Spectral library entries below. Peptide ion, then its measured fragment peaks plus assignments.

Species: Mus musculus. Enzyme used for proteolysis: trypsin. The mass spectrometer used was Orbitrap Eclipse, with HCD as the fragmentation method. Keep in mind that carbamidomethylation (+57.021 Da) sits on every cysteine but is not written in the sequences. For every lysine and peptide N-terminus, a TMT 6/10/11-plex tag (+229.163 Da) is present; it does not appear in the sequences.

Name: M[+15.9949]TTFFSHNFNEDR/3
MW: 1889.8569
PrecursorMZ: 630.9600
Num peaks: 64
110.071 100 imm. H
120.081 92 imm. F
158.092 9 y1-NH3
173.149 6
175.119 50 y1
181.573 12
186.153 6
188.159 7
197.103 8
207.087 8
220.097 6
225.098 13
230.170 81 whole tag
234.123 7
248.091 8
248.181 9
252.109 10
262.118 8
267.150 6
273.119 7 y2-NH3
273.212 5
285.212 5
290.146 21 y2
313.207 8
359.212 9
376.275 35
414.255 12 b2-CH4SO
447.312 9
471.276 9
487.307 10
497.292 10
515.302 34 b3-CH4SO
533.231 8 y4
544.365 34
561.290 5 b3-H2O
579.300 13 b3
581.350 32
589.302 7
608.872 10
634.376 18
644.360 7
662.370 35 b4-CH4SO
674.401 8
680.299 21 y5
690.356 6
702.393 8
726.368 11 b4
777.315 10 y6-NH3
781.443 9
794.341 37 y6
809.438 17 b5-CH4SO
858.521 5
868.477 6
878.458 8
896.469 14 b6-CH4SO
904.450 8
931.399 8 y7
1007.572 6
1018.431 12 y8
1053.604 6
1103.581 12
1106.591 9
1107.588 17
1166.501 6
Posterior probability: 99%

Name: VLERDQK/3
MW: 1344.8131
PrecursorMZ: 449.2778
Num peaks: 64
112.087 5 imm. R-NH3
115.087 5
173.150 4
175.120 3
186.153 6
188.160 8
215.139 6 int LE-CO
226.119 3
230.170 100 whole tag
243.134 7 int LE
251.114 8
255.109 6
269.125 4
301.244 25 a1
313.244 4
328.255 3
329.239 54 b1
364.237 5 b4++
373.243 6
376.276 31 y1
379.722 4 y4-NH3++
382.209 4
385.759 9
388.236 7 y4++
401.178 5 int ERD
414.328 5 a2
421.751 14 b5++
430.756 10
442.323 39 b2
486.325 3 y2-H2O
487.308 24 y2-NH3
494.785 28
504.335 22 y2
509.299 9 y6++
543.371 7 a3
558.833 8
570.382 4
571.366 21 b3
585.839 5
586.339 6
587.344 7
588.393 12
594.352 11
594.852 20
596.356 20
619.362 15 y3
660.332 3
710.441 6 b4-NH3
758.436 6 y4-NH3
825.468 10 b5-NH3
830.438 5
831.438 7
833.447 6
834.445 7
887.480 5 y5-NH3
1000.562 3 y6-NH3
1012.543 5
1014.544 6
1018.563 7
1029.569 12
1031.567 16
1033.570 7
1035.589 16
1037.583 15
Posterior probability: 99%

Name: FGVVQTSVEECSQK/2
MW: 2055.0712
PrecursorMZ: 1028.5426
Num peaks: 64
110.071 8
112.087 2
120.081 7 imm. F
136.076 9
148.787 2
148.799 3
148.809 2
158.092 2
173.149 4
175.086 2
175.119 7
175.156 2
176.159 4
181.573 8
181.579 2
186.153 7
188.159 11
209.103 2
228.134 3
229.167 2
230.113 2
230.170 100 whole tag
244.093 2
248.181 4
272.135 3
273.212 19
301.207 2
301.243 5
315.082 3
315.223 2
315.259 4
329.238 5
342.142 2
343.217 4
343.254 3
349.244 6 a1
376.276 17 y1
377.238 7 b1
428.307 2
430.284 2
434.260 18 b2
447.312 2
456.339 2
457.297 3
504.334 2 y2
505.333 11 a3
528.335 2
531.171 2
533.328 12 b3
571.375 2
591.366 2 y3
599.371 4
604.400 2 a4
622.312 2
632.397 4 b4
676.386 2
759.340 2
760.455 3 b5
833.511 2
985.399 2
1002.427 5
1149.432 2
1150.435 2
1906.030 2
Posterior probability: 99%

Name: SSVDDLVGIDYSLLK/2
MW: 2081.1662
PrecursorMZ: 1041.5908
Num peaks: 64
110.071 13
120.081 7
136.076 8 imm. Y
173.149 7
175.119 4
175.156 3
176.159 4
181.571 11
181.577 13
183.149 4
186.153 7
188.159 8
199.107 2
201.123 4 int SL
227.102 3
229.118 4 int DL
230.170 86 whole tag
248.180 9
251.102 3 int YS
286.139 4 int GID
289.207 6 a1
315.259 2
317.202 15 b1
343.254 3
344.145 2 int DDL
348.119 2
358.229 2
359.213 3
376.239 8 a2
376.275 48 y1
385.208 4 int DLVG
386.223 5 b2-H2O
404.234 19 b2
447.312 3
461.203 3
473.328 7
475.307 11 a3
489.359 19 y2
503.302 8 b3
520.329 3
546.344 3
602.443 8 y3
618.329 32 b4
635.356 3
661.372 7
689.475 10 y4
715.345 4 b5-H2O
732.360 3
733.356 100 b5
818.444 6 a6
846.440 37 b6
852.538 18 y5
917.513 4 a7
945.508 19 b7
967.564 7 y6
1002.529 17 b8
1115.614 5 b9
1137.670 17 y8
1230.639 15 b10
1236.736 4 y9
1349.820 4 y10
1393.700 3 b11
1480.735 4 b12
1905.827 3
Posterior probability: 99%

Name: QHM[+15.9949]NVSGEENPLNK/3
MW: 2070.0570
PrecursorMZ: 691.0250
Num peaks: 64
110.071 18 imm. H
136.076 2
173.149 5
175.119 3
176.159 4
181.570 4
181.577 8
183.149 9
186.153 5
187.071 2 int GE
188.159 6
213.087 4
226.082 3
229.167 5
230.170 100 whole tag
234.150 14
241.082 3
247.196 5
248.147 13 b2++
248.180 11
262.085 3 int M[+15.9949]N
273.212 5
289.666 11
291.134 6
298.178 3
301.207 3
313.243 4
321.665 18 b3++
324.176 4
330.234 8 a1
330.270 3
332.690 4
346.687 19
356.176 4
358.228 28 b1
364.689 8
373.710 4
376.275 31 y1
378.686 26 b4++
382.224 6
396.221 4
405.710 3
414.223 9
428.220 5 b5++
430.732 3
459.736 2
462.731 3 b6-H2O++
467.292 14 a2
473.292 6 y2-NH3
490.318 40 y2
495.287 38 b2
500.247 2 b7++
578.324 7 b3-CH4SO
603.402 18 y3
642.322 4 b3
645.413 4
658.398 3
661.389 3
700.455 25 y4
756.364 5 b4
763.440 4
791.435 5 b5-CH4SO
814.496 3 y5
855.433 2 b5
Posterior probability: 99%